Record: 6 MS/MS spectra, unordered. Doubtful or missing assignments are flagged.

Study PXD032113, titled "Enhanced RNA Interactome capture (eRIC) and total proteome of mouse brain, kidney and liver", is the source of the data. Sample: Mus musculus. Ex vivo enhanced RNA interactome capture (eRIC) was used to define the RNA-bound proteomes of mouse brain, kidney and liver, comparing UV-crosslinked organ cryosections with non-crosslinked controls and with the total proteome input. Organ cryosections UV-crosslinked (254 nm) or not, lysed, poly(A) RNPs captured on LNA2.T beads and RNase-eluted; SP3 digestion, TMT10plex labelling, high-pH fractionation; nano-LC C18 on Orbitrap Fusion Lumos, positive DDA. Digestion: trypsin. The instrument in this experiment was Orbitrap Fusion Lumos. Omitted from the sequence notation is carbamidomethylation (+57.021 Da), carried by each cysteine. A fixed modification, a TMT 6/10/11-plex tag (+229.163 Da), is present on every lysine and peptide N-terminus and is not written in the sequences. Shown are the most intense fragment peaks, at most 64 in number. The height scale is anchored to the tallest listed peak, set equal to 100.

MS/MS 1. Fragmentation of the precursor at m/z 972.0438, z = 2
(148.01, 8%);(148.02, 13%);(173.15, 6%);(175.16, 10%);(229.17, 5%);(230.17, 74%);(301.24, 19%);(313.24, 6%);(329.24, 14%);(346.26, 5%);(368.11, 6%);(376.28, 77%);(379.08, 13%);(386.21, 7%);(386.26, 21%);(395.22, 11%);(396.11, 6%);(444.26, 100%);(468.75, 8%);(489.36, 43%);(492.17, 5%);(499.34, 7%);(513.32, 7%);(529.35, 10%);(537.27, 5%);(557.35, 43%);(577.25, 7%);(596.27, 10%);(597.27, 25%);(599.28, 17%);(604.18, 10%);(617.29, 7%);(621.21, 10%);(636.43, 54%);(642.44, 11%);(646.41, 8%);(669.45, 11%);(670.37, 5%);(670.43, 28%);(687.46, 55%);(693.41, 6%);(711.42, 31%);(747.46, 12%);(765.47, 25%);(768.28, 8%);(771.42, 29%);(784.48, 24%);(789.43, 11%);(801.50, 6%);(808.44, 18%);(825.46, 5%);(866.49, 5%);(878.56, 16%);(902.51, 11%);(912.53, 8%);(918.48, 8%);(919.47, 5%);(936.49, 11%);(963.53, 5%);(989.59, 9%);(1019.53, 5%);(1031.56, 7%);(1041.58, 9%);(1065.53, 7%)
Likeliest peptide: VDLLNQEIEFLK, carrying an aluminium ion in place of three protons (+23.958 Da) at an undetermined site
Confidence: 0.90
Source protein: Keratin, type II cytoskeletal 2 epidermal (KRT2, P35908)
Peak identities: 444.26 -> b2, 376.28 -> y1, 230.17 -> cleaved tag, 636.43 -> y3, 557.35 -> b3, 489.36 -> y2, 670.43 -> b4, 765.47 -> y4, 784.48 -> b5, 301.24 -> a1, 878.56 -> y5, 329.24 -> b1, 747.46 -> y4-H2O, 642.44 -> a4, 529.35 -> a3, 912.53 -> b6, 1031.56 -> y6, 1065.53 -> b7, 396.11 -> internal NQE[+23.9581], 963.53 -> prec-NH3++

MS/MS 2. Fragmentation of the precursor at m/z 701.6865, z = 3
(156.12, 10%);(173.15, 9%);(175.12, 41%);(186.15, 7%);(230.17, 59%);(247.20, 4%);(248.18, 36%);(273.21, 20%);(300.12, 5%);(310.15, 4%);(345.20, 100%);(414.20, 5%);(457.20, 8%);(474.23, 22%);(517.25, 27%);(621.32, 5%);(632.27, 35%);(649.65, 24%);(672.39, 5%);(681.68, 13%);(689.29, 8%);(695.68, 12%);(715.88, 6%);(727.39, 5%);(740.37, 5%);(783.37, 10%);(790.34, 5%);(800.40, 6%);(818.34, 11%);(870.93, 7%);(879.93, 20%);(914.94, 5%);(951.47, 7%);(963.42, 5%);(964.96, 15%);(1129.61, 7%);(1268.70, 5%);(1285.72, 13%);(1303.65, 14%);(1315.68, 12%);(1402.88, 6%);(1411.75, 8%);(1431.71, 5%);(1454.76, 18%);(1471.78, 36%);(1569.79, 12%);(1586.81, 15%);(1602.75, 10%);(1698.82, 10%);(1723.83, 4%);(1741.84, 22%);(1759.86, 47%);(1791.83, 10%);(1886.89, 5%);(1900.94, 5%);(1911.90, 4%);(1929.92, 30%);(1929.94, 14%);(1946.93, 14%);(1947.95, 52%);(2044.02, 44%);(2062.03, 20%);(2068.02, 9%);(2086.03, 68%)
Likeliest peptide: none found

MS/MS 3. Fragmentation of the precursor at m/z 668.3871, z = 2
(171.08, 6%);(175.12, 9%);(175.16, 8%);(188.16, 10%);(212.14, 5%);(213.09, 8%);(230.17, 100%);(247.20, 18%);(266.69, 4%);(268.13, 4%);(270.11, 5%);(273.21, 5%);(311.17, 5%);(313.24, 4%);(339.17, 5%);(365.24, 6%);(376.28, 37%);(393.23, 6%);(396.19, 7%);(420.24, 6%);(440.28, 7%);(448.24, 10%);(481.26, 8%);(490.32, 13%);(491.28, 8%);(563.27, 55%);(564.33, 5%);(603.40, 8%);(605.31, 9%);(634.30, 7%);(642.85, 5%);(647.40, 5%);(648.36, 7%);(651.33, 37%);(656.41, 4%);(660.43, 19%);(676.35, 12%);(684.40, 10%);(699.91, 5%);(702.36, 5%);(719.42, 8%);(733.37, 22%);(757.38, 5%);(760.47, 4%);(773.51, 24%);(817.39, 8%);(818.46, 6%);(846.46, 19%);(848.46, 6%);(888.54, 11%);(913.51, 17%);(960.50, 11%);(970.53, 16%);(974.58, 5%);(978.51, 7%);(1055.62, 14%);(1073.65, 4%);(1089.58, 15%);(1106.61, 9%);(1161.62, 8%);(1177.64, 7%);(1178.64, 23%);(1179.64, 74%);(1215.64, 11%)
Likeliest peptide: W[+31.9898]DLGLNK
Confidence: 0.90
Source protein: Regulator of nonsense transcripts 1 (Upf1, Q9EPU0)
Peak identities: 230.17 -> cleaved tag, 563.27 -> b2, 376.28 -> y1, 773.51 -> y5, 733.37 -> b4, 846.46 -> b5, 660.43 -> y4, 490.32 -> y2, 676.35 -> b3, 888.54 -> y6, 960.50 -> b6, 448.24 -> b1, 603.40 -> y3, 648.36 -> a3, 420.24 -> a1, 818.46 -> a5

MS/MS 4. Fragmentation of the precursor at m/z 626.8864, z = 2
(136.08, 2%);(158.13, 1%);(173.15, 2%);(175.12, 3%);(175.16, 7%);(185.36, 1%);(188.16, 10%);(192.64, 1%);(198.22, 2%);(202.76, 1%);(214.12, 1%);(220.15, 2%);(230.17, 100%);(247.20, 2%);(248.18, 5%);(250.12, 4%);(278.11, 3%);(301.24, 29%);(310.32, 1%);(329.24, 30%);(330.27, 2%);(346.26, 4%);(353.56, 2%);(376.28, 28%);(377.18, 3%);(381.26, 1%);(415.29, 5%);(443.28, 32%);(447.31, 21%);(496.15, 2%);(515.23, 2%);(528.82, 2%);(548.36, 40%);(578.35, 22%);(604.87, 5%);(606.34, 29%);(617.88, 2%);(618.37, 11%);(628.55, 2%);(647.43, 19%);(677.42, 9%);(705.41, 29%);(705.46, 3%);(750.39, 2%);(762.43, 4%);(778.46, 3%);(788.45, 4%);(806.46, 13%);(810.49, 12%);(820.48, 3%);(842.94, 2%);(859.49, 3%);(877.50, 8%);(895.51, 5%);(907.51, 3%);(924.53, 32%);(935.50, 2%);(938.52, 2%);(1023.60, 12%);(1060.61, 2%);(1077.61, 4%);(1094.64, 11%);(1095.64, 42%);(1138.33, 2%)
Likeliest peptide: VNYVTAK
Confidence: 0.99
Source protein: ELAV-like protein 1 (Elavl1, P70372)
Peak identities: 230.17 -> cleaved tag, 548.36 -> y3, 443.28 -> b2, 924.53 -> y6, 329.24 -> b1, 606.34 -> b3, 301.24 -> a1, 705.41 -> b4, 376.28 -> y1, 578.35 -> a3, 447.31 -> y2, 647.43 -> y4, 806.46 -> b5, 810.49 -> y5, 618.37 -> prec-NH3++, 677.42 -> a4, 877.50 -> b6, 415.29 -> a2, 250.12 -> internal NY-CO, 788.45 -> b5-H2O, 907.51 -> y6-NH3, 377.18 -> internal NYV, 859.49 -> b6-H2O, 278.11 -> internal NY, 778.46 -> a5, 136.08 -> Y immonium, 617.88 -> prec-H2O++

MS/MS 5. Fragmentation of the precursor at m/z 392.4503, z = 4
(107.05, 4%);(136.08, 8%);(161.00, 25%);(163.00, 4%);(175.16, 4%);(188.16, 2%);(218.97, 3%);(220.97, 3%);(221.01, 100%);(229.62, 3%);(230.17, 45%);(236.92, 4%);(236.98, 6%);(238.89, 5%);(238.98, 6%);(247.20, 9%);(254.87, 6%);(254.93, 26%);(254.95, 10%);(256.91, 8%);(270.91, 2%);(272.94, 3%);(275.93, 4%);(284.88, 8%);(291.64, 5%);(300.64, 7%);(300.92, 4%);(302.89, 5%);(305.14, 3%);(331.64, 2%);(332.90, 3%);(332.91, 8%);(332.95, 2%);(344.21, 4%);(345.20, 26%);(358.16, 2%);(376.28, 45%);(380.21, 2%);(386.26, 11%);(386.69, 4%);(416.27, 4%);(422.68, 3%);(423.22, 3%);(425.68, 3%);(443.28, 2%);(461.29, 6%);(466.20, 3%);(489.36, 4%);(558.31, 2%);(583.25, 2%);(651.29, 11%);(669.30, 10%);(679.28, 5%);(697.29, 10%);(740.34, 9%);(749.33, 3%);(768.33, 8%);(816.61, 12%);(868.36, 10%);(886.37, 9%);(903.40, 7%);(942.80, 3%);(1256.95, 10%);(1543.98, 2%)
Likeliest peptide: DVDNAYM[+15.9949]IK, carrying an aluminium ion in place of three protons (+23.958 Da) at an undetermined site
Confidence: 0.90
Source protein: Keratin, type II cytoskeletal 2 epidermal (KRT2, P35908)
Peak identities: 376.28 -> y1, 230.17 -> cleaved tag, 345.20 -> b1, 697.29 -> b4, 669.30 -> a4, 740.34 -> a5, 768.33 -> b5, 136.08 -> Y immonium, 679.28 -> b4-H2O, 416.27 -> a2, 489.36 -> y2, 583.25 -> b3

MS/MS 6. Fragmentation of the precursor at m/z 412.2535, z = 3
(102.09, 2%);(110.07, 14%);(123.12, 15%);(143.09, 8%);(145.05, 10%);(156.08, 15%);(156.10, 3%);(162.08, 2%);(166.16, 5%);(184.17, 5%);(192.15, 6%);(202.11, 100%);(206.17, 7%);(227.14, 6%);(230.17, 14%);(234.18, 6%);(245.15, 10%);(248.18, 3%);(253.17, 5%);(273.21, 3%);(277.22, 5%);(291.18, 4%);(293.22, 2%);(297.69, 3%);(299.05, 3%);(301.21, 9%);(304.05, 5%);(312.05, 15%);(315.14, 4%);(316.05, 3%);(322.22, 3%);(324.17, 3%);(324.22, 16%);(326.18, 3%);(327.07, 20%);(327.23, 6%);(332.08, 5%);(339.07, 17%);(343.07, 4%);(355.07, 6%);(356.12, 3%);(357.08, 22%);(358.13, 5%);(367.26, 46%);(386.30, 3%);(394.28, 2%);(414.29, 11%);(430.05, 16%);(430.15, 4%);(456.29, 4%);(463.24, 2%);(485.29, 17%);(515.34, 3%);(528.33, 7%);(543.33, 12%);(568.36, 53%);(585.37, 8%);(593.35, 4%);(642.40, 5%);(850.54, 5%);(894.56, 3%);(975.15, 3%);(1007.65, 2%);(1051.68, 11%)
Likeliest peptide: ALEVIRPAH
Confidence: 0.75
Could also be: another sequence or form (0.25)
Peak identities: 156.08 -> y1, 110.07 -> H immonium, 230.17 -> cleaved tag, 543.33 -> b3, 414.29 -> b2, 301.21 -> b1, 642.40 -> b4, 593.35 -> y5, 456.29 -> b6++, 324.17 -> y3, 515.34 -> a3, 273.21 -> a1, 894.56 -> b6-NH3, 386.30 -> a2, 463.24 -> y4-NH3